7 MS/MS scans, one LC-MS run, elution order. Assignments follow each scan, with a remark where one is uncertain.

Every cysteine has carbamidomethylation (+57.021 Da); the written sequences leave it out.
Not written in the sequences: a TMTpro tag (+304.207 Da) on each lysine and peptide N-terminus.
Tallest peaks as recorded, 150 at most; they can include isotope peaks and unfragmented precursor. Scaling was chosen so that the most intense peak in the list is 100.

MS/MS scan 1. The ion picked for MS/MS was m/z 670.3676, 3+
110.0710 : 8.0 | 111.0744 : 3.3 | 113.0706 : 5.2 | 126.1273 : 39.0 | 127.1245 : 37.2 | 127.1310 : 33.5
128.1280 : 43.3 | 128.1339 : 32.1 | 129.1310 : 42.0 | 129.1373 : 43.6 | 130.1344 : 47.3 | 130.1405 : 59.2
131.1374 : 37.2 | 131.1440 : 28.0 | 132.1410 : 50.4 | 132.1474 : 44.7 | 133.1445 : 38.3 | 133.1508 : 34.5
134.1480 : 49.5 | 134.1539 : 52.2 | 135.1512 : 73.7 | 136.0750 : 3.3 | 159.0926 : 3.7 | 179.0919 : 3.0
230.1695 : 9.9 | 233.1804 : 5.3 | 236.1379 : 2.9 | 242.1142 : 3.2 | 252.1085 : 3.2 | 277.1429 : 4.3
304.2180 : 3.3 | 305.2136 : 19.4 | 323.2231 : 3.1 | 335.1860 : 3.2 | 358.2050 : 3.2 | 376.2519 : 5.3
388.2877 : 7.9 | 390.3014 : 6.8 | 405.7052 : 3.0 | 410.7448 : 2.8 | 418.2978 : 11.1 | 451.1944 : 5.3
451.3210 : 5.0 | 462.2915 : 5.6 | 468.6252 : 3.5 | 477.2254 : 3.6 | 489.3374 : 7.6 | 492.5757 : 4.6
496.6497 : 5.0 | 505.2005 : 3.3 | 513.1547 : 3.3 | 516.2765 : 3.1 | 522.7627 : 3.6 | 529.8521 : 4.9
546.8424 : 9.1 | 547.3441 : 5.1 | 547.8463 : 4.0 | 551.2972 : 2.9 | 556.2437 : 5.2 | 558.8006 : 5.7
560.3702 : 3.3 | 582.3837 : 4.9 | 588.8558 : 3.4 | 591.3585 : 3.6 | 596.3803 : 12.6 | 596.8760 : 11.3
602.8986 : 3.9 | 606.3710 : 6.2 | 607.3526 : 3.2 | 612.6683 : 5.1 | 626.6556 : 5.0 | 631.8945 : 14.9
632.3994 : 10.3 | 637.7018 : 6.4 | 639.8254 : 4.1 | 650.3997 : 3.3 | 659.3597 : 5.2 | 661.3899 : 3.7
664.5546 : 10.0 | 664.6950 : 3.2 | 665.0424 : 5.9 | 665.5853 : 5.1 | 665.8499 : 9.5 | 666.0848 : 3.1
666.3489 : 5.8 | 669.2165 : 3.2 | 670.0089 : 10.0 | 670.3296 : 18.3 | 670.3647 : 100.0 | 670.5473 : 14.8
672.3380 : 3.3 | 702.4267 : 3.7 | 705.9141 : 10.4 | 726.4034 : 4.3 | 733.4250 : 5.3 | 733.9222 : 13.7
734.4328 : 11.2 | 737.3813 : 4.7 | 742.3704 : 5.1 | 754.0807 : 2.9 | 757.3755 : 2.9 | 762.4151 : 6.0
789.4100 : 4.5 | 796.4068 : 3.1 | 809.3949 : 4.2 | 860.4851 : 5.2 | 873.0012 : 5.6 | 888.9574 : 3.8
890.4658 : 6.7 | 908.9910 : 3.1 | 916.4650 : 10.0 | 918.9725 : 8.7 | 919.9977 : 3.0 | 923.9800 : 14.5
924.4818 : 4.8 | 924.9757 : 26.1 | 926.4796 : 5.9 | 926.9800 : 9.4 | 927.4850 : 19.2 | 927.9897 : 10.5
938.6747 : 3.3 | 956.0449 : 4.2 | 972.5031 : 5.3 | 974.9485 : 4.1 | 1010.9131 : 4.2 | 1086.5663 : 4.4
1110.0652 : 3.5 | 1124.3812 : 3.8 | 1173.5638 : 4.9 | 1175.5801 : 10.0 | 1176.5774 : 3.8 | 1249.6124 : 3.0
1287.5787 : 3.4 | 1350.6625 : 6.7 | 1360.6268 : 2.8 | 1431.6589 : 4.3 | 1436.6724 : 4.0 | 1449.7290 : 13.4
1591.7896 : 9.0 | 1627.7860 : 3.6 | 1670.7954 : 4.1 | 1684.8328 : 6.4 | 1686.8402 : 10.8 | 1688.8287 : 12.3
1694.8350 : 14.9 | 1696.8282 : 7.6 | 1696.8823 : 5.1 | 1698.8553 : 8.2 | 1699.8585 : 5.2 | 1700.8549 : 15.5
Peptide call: no reliable match
Precursor neutral mass: 2008.081 Da

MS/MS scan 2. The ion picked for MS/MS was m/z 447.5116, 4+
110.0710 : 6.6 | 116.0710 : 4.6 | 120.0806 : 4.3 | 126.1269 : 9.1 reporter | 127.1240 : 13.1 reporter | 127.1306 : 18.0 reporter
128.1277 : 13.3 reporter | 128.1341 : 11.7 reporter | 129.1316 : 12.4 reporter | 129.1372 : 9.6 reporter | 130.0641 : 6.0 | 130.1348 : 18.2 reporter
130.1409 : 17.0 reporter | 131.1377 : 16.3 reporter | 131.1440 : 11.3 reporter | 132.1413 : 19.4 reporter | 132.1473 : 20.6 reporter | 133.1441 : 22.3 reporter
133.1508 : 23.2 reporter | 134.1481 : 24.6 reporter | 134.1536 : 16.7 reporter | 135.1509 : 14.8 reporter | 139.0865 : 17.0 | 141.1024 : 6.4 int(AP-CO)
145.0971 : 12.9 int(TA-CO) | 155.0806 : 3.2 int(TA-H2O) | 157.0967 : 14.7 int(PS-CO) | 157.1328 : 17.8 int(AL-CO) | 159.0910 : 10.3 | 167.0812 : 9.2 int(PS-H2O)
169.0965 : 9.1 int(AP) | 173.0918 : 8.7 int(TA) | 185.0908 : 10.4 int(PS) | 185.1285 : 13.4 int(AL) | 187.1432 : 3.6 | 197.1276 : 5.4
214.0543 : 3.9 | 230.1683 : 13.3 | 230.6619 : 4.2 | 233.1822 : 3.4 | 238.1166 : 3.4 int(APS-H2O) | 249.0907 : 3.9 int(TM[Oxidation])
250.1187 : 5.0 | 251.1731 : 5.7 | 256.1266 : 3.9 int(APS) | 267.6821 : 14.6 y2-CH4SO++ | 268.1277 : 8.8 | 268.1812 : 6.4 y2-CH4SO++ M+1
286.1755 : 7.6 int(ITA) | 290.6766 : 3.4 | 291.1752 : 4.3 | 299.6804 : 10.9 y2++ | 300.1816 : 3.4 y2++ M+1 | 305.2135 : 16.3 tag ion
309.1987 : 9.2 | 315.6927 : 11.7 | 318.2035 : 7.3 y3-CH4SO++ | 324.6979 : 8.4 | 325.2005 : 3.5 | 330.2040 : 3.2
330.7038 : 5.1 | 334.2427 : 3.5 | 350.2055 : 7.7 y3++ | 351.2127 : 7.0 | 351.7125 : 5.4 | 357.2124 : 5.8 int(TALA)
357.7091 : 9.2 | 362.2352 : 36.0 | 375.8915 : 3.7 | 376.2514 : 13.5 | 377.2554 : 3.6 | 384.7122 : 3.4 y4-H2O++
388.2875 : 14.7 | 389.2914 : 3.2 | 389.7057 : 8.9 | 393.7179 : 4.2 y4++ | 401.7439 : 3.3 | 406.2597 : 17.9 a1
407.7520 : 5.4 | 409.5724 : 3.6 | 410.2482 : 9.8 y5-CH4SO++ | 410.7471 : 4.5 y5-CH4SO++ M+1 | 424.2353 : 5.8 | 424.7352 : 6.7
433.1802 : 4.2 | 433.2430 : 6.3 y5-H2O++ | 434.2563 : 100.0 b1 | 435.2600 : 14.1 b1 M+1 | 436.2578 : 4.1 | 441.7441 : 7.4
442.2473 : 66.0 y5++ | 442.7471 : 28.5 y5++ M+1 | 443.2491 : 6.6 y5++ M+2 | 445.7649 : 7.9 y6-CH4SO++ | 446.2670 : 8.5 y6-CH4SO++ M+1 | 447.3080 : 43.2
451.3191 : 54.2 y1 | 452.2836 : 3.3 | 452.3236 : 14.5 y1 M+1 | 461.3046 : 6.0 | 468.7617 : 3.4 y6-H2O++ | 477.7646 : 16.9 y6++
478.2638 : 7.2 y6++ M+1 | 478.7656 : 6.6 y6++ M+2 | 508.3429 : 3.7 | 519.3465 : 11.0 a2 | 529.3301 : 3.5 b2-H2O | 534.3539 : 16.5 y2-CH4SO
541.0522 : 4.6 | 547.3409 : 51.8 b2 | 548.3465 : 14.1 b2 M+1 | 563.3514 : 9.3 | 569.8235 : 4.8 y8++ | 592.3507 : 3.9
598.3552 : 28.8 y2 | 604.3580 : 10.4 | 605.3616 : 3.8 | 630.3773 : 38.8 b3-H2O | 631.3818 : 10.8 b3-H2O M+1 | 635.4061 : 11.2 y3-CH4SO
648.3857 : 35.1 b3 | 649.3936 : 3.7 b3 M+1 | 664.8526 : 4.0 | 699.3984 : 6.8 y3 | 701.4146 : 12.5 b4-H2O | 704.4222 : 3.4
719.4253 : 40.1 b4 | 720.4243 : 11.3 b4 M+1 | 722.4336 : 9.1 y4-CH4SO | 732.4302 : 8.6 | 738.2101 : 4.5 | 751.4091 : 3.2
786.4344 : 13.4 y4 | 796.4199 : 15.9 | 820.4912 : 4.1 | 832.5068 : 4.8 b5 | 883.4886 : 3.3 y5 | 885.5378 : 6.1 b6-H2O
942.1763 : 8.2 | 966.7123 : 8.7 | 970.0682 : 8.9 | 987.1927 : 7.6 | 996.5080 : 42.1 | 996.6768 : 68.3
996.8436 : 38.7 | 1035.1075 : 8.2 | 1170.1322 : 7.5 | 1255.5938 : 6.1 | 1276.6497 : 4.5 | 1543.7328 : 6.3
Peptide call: EITALAPSTM[Oxidation]K via the M+1 peak
Reliability: 0.90
Lower-ranked matches: -
Theoretical neutral mass: 1785.0203 Da
Share of listed intensity explained: 65%
Precursor neutral mass: 1786.017 Da (M+1 peak)

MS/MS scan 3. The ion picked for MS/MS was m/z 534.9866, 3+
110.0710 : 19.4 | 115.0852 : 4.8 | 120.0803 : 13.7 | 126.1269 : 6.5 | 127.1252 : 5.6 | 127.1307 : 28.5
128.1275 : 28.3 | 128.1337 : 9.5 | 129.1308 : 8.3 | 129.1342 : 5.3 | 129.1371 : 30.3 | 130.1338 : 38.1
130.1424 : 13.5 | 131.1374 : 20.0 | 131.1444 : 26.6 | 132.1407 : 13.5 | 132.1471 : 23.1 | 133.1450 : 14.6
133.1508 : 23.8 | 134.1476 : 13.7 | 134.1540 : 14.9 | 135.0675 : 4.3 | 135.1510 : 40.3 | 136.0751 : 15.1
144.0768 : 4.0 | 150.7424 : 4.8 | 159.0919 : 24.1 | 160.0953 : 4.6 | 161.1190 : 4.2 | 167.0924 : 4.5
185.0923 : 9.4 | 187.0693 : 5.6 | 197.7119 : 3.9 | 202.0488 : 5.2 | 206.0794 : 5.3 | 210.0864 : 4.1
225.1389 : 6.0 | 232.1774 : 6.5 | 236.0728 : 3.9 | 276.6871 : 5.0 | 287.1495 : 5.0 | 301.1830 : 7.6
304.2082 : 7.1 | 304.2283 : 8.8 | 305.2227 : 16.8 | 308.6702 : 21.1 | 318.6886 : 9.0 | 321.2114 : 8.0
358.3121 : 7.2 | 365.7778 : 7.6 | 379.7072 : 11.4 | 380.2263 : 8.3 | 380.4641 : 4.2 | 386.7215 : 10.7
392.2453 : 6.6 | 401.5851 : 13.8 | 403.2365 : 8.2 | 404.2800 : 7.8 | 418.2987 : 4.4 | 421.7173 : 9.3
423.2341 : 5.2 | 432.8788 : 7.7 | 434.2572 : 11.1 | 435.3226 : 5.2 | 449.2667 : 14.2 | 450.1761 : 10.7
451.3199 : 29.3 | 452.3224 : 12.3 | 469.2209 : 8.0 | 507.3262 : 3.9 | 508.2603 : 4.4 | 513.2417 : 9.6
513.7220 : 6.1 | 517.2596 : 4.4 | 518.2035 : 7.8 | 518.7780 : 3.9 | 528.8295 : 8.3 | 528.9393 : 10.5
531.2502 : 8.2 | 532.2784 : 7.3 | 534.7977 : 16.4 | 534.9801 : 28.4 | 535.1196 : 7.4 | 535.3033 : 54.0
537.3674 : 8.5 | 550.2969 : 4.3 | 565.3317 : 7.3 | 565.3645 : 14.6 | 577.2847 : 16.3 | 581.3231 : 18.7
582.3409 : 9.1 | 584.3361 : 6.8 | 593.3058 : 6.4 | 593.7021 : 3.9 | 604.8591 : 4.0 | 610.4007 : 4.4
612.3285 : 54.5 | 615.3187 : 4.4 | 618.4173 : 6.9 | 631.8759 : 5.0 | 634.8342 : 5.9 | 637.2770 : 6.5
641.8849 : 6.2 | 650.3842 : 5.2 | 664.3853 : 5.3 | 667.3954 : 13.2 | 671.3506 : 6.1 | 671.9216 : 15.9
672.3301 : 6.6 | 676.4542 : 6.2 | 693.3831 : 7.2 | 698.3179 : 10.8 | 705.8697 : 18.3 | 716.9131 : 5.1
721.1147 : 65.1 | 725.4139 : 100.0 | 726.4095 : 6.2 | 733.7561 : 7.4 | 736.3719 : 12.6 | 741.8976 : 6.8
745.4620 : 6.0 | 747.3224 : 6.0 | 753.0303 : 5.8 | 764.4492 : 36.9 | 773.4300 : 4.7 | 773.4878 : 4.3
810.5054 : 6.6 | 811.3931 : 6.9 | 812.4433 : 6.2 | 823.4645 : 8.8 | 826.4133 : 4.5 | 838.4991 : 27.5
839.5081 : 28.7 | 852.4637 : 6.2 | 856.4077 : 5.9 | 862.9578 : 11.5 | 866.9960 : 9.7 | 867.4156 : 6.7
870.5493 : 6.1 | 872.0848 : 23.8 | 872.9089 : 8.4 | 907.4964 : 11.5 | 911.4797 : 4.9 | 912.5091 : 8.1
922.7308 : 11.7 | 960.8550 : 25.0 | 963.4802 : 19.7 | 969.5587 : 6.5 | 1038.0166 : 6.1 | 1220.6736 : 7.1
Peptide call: no confident match
Precursor neutral mass: 1601.938 Da
Several fragments fit a peptide of similar m/z: SGYLLPDTK/3 at m/z 534.65, with 449.2667 is b2 | 451.3199 is y1 | 612.3285 is b3 | 667.3954 is y3 | 725.4139 is b4 | 764.4492 is y4 | 838.4991 is b5

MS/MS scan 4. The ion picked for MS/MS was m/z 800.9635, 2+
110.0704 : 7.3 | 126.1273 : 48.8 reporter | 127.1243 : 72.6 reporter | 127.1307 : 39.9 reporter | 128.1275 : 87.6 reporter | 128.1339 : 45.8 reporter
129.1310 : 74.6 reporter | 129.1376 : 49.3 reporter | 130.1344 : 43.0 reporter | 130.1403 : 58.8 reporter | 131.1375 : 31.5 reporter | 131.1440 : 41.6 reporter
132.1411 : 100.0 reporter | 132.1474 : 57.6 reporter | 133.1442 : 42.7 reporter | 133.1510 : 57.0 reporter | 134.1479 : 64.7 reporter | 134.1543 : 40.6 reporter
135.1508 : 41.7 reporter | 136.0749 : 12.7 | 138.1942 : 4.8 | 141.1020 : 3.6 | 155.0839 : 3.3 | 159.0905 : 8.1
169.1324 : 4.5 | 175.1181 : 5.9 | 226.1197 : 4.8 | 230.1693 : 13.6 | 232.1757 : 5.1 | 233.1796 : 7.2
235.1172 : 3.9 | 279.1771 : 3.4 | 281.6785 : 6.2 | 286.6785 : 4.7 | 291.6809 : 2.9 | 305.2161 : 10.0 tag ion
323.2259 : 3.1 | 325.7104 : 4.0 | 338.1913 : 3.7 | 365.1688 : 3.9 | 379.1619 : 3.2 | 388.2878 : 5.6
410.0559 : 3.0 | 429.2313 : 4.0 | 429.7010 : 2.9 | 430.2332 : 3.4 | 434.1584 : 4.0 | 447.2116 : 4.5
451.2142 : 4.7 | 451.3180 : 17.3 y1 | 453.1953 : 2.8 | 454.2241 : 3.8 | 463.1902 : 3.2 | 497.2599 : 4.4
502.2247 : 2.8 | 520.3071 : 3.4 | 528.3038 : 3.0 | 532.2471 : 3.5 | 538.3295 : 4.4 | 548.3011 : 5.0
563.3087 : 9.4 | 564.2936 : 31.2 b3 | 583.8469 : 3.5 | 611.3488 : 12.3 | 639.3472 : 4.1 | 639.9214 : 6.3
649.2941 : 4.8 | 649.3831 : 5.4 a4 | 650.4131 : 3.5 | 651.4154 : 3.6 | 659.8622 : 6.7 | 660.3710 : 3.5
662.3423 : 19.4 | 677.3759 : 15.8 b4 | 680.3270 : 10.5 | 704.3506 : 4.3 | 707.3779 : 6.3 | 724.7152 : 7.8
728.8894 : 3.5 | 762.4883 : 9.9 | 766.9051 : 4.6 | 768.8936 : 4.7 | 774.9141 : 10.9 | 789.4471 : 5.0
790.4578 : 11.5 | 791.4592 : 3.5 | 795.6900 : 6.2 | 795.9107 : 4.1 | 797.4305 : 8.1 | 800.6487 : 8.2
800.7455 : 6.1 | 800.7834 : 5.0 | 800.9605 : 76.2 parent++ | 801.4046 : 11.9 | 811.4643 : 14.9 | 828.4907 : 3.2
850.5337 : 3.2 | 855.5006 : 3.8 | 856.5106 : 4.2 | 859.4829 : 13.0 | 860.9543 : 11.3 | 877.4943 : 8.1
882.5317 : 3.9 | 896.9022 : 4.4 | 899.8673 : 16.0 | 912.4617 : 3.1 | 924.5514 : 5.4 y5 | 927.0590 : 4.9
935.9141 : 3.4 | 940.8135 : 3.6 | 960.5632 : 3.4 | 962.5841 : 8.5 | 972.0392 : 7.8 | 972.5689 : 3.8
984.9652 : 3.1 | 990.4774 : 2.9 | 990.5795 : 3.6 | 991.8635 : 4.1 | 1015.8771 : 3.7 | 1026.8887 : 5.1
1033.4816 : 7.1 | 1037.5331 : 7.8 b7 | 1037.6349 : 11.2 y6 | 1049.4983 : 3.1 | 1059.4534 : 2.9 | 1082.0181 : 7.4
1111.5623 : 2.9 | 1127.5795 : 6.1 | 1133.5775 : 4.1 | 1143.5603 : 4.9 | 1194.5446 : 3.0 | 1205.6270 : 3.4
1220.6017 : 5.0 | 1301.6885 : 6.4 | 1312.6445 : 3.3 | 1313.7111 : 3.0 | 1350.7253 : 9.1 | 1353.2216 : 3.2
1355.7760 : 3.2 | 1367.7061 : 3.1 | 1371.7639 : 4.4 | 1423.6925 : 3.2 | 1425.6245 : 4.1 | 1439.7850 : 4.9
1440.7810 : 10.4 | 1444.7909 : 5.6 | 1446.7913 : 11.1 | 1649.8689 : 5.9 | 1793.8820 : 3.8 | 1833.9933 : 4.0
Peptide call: DGSLCSILK
Reliability: 0.30
Lower-ranked matches: -
Precursor neutral mass: 1599.912 Da

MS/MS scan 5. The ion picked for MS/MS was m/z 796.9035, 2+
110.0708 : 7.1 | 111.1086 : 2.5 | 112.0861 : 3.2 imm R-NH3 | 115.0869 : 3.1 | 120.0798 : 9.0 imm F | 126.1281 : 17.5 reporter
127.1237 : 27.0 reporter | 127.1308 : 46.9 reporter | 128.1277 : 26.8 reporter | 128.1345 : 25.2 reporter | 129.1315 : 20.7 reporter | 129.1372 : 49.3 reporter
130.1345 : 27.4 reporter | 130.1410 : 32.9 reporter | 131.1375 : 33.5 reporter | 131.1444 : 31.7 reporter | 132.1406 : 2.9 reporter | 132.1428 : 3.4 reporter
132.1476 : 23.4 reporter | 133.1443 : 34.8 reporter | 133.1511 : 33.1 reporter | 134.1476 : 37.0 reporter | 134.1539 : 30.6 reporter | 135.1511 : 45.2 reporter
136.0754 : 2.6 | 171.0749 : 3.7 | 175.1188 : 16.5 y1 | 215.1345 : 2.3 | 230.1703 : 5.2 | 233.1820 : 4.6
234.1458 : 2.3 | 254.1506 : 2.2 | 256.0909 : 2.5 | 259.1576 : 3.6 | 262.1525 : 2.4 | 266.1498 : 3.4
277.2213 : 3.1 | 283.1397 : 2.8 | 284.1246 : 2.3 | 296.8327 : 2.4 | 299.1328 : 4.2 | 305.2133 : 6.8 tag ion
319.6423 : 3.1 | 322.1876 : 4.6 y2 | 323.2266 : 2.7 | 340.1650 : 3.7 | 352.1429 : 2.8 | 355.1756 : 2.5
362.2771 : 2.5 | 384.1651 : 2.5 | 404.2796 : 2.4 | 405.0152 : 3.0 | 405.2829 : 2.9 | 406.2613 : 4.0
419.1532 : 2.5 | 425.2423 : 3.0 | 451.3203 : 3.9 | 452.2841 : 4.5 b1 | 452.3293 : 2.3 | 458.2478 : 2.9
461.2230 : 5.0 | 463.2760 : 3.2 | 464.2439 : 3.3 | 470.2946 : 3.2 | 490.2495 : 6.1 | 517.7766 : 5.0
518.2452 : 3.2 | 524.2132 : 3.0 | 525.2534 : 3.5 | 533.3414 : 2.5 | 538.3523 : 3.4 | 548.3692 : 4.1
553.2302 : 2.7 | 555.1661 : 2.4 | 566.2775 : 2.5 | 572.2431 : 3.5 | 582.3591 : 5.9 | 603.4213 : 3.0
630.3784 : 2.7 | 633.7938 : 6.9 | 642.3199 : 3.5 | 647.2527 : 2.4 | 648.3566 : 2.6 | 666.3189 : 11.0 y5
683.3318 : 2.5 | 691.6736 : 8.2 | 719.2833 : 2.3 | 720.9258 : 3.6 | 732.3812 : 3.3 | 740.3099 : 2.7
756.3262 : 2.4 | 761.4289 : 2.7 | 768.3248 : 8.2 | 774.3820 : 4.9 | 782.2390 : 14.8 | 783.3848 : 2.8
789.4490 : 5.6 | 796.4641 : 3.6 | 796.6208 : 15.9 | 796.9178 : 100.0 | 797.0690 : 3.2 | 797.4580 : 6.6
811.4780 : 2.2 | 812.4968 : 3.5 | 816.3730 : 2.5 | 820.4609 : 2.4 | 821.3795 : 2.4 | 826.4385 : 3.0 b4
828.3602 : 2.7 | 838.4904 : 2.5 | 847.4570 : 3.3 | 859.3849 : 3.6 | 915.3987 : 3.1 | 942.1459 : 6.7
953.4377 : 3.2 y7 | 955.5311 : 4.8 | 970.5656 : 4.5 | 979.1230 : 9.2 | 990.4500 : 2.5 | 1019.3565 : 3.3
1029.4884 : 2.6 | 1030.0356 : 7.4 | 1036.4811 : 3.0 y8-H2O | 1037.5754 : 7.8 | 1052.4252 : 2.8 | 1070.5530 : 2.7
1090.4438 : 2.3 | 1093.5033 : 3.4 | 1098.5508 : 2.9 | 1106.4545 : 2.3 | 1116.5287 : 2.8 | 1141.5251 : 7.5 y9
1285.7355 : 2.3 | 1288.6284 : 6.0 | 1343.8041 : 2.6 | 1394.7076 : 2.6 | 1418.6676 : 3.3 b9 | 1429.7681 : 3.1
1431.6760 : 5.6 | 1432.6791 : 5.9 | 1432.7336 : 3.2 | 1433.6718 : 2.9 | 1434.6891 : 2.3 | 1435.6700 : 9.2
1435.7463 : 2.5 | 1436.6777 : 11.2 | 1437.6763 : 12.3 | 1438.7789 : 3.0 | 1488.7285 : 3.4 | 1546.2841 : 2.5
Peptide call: FSTWTNTEFR
Reliability: 0.65
Lower-ranked matches: -
Precursor neutral mass: 1591.792 Da

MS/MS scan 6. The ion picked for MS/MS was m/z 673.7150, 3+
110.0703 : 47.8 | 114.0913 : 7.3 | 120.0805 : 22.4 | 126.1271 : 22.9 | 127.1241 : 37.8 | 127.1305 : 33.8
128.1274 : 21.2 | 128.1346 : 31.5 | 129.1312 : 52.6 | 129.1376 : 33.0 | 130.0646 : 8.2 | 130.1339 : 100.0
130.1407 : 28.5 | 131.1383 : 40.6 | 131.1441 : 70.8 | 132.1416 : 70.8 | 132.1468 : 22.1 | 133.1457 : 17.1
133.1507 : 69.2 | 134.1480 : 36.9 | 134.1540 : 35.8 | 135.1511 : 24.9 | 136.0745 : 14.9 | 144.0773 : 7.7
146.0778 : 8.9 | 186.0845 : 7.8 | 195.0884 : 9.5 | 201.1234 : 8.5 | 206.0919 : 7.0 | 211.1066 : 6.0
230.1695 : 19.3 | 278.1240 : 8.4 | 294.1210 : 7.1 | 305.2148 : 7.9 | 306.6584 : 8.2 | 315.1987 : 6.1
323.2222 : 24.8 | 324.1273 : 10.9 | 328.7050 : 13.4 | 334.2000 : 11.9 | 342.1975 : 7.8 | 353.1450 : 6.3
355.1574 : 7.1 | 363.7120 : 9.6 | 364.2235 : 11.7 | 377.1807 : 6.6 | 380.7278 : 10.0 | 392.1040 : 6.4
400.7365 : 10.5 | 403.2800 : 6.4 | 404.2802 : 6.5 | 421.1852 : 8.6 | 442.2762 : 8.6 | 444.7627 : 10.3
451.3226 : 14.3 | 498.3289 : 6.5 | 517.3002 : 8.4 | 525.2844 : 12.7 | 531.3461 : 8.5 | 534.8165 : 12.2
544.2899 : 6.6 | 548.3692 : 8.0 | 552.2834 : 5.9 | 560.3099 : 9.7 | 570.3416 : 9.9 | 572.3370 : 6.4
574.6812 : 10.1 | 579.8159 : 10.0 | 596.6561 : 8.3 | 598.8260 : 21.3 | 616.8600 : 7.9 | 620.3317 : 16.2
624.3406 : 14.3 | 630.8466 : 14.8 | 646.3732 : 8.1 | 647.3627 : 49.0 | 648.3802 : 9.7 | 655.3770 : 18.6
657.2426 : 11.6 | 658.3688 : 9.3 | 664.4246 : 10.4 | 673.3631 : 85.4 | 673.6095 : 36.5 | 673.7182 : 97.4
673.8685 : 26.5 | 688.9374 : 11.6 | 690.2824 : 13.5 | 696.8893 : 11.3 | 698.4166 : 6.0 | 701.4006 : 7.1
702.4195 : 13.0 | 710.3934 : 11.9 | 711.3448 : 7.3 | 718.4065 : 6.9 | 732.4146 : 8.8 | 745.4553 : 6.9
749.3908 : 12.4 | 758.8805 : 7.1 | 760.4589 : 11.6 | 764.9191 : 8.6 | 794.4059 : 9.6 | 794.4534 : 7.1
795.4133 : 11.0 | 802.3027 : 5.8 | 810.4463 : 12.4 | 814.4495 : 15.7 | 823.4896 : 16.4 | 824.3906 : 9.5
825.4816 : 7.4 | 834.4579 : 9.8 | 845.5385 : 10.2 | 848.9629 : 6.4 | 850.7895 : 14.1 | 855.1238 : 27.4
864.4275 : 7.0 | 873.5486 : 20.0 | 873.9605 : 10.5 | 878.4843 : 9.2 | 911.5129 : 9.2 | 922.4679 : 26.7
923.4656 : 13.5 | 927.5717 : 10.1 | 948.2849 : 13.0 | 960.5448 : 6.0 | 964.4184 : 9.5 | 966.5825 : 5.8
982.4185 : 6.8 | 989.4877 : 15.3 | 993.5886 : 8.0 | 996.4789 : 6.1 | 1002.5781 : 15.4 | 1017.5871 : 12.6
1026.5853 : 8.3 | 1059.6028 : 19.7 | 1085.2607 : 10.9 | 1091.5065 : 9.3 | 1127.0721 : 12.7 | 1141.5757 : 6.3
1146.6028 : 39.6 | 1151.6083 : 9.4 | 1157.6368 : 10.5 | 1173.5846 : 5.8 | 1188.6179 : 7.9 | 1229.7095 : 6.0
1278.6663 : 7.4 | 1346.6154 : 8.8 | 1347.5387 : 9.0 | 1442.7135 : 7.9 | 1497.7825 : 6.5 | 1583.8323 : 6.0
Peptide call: no confident match
Precursor neutral mass: 2018.123 Da

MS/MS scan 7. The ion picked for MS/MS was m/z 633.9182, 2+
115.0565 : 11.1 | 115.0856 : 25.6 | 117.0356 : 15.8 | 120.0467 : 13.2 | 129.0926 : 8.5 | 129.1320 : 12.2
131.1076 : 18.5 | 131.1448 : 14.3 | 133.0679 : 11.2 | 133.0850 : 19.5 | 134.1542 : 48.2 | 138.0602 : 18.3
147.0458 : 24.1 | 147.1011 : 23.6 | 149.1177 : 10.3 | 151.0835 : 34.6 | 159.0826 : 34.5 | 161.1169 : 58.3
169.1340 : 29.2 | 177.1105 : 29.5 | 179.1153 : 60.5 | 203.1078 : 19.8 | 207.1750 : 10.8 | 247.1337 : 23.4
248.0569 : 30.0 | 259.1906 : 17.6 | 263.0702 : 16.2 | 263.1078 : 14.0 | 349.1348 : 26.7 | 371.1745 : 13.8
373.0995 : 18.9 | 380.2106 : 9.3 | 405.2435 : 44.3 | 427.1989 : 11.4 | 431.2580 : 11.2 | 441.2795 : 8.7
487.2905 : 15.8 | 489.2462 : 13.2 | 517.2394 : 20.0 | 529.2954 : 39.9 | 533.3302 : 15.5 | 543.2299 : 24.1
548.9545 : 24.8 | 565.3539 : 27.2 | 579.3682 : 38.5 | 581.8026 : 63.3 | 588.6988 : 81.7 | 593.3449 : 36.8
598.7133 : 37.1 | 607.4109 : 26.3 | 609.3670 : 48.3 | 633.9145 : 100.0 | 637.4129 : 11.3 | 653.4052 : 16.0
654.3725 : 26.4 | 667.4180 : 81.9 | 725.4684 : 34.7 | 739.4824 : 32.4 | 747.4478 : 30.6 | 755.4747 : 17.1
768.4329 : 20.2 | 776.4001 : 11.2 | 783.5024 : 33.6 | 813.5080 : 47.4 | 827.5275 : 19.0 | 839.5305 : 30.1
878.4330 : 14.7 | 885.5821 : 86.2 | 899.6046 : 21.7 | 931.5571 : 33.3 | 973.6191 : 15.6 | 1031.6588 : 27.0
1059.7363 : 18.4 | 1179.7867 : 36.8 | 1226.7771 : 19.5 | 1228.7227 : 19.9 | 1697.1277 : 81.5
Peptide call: no reliable match
Precursor neutral mass: 1265.822 Da

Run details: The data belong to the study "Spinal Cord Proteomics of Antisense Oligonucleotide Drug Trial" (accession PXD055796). Sample source (organism): Homo sapiens. Conditions of this sample: run type: fraction series; material: spinal cord tissue; extract: high-pH reversed-phase peptide fraction; fraction: 05. Proteolysis: trypsin. Fragment spectra were generated by HCD and measured on Orbitrap Astral.